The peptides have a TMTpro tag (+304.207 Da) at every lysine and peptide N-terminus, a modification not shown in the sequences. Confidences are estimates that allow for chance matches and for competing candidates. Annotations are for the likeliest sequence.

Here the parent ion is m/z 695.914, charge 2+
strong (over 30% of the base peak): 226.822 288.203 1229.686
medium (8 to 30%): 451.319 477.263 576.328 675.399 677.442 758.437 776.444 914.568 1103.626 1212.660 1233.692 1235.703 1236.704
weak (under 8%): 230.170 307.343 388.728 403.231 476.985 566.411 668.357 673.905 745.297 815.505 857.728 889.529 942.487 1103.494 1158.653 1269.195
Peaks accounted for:
y2 288.203
y3 403.231
y7 815.505
y8 914.568
b2 477.263
b3 576.328
b4 675.399
b5 776.444
b6 889.529
b8 1103.626
b5-H2O 758.437
Best match: GDVVTIVDLR - high
Mods: only the fixed ones | Chemical formula: C55[13C]7H108N14[15N]2O19 | Monoisotopic mass: 1389.8152 Da | Explained intensity: 47% | Backbone bonds with an ion: 7 of 9 | Stretches of unproven order: G1-D2, L9-R10

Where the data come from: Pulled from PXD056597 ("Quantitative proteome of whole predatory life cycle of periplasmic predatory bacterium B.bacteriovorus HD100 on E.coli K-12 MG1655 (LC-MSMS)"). Sample source (organism): Bdellovibrio bacteriovorus HD100. Cleavage enzyme: trypsin. Acquired on Orbitrap Fusion Lumos.